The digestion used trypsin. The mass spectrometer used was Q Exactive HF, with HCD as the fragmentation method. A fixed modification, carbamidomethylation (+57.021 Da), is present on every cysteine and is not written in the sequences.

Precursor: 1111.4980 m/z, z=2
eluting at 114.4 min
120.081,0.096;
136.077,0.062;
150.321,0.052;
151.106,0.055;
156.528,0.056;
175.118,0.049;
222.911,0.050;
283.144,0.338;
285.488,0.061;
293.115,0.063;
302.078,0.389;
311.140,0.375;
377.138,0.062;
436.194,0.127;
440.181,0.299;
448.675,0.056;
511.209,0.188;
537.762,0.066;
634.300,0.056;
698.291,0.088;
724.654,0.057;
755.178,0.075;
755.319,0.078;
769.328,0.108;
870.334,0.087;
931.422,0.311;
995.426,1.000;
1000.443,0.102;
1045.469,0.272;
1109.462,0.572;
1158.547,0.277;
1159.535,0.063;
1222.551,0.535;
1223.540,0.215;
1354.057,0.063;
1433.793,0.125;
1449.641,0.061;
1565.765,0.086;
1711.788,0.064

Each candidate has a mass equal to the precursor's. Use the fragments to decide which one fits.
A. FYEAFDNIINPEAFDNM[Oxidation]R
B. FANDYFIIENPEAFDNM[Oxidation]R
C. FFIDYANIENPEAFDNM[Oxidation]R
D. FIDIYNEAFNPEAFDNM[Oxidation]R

A: FYEAFDNIINPEAFDNM[Oxidation]R.

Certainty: very high
Peaks accounted for:
120.081: immonium F
136.077: immonium Y
175.118: y1
283.144: a2
293.115: int YE
311.140: b2
436.194: y3
440.181: b3
511.209: b4
698.291: y5
769.328: y6
870.334: b7-NH3
931.422: y8-CH4SO
995.426: y8
1000.443: b8
1045.469: y9-CH4SO
1109.462: y9
1158.547: y10-CH4SO
1222.551: y10
1711.788: y14